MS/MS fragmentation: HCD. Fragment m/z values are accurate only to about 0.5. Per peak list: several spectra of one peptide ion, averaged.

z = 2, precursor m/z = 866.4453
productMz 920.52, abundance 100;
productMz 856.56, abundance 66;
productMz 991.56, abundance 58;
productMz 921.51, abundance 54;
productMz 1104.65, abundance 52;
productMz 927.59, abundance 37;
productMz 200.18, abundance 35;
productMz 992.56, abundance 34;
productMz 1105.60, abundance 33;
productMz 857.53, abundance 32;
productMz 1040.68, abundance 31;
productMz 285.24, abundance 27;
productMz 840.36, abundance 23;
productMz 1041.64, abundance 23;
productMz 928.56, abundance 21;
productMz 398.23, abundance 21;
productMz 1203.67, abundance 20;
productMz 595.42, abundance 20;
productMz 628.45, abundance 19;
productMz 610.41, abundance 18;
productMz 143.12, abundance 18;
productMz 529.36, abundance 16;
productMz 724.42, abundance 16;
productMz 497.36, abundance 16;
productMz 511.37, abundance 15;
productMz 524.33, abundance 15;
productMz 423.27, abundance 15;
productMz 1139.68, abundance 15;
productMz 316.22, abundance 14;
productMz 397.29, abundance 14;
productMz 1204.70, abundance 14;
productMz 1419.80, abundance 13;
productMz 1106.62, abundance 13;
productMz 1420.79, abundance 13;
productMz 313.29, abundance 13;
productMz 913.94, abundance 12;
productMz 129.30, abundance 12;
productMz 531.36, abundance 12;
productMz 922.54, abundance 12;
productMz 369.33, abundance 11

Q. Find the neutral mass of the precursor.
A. 1730.876 Da, found by subtracting 1.00728 from the m/z and multiplying the difference by 2.

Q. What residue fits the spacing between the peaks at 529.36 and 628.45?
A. The observed gap, 99.09, agrees with the residue mass of valine (V), 99.07.

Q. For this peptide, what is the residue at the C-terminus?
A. Lysine, i.e. K.

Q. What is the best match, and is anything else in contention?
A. AAGLSEVLAPVEATM[+15.9949]EK - 0.99

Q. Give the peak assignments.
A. y3 = 423.27; y4 = 524.33; y5 = 595.42; y6 = 724.42; y8 = 920.52; y9 = 991.56; y10 = 1104.65; y11 = 1203.67; y13 = 1419.80; b2 = 143.12; b3 = 200.18; b4 = 313.29; b6 = 529.36; b7 = 628.45; b6-H2O = 511.37; b7-H2O = 610.41; a4 = 285.24; y8 isotope = 921.51; y9 isotope = 992.56; y10 isotope = 1105.60; y11 isotope = 1204.70; y13 isotope = 1420.79

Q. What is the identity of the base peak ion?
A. Identity of m/z 920.52: y8 - the last 8 residues (PVEATMEK), charge 1+.

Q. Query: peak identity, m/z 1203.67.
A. m/z 1203.67 is y11: the last 11 residues (VLAPVEATMEK), charge 1+.